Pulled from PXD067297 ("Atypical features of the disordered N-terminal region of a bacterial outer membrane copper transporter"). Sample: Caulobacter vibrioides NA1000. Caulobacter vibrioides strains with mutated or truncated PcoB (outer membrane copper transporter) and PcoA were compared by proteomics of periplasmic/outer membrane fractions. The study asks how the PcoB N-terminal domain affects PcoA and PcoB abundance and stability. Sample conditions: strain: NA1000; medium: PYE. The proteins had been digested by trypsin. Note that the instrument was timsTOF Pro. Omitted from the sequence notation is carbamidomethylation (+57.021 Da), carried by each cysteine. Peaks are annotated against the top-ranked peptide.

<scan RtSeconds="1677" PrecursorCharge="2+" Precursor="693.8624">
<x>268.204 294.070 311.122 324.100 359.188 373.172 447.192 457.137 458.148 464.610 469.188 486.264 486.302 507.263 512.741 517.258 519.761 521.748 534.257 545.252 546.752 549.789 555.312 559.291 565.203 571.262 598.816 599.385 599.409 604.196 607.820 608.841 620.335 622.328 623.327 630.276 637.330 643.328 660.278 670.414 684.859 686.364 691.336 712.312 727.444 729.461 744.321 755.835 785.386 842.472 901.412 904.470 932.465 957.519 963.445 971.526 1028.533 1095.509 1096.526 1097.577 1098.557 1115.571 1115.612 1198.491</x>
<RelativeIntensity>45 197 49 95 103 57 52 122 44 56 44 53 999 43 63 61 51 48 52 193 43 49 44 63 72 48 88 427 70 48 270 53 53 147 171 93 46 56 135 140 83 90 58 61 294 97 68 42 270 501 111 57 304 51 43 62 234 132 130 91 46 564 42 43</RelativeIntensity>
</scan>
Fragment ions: y4+ = 486.30 | y11+ = 1115.57 | y8+ = 842.47 | y5+ = 599.39 | y7+ = 727.44 | y12++ = 607.82 | y10+ = 1028.53 | b6+ = 545.25 | y6+ = 670.41 | b7+ = 660.28 | b10+ = 901.41 | b4+ = 359.19 | y11-H2O+ = 1097.58 | y12-H2O++ = 598.82 | parent-H2O++ = 684.86 | y9+ = 971.53 | a6+ = 517.26 | internal VSGE = 373.17 | y13++ = 643.33 | y9++ = 486.26 | y11-NH3+ = 1098.56
Likeliest peptide: TAVSGEDGALPLTR
Confidence: 99%
Other candidates: n/a
PTMs: none
Chemical formula: C58H99N17O22
Monoisotopic mass: 1385.7151 Da
Precursor error: -3.5 ppm
Cleavages seen: 10 of 13
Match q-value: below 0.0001
Source protein: 2-oxoacid ferredoxin oxidoreductase Vor (vor, A0A0H3CCR2)
Species: Caulobacter vibrioides
Precursor neutral mass: 1385.710 Da
Peptide ends: one end was not made by the enzyme
Residues the ladder does not order: P11-R14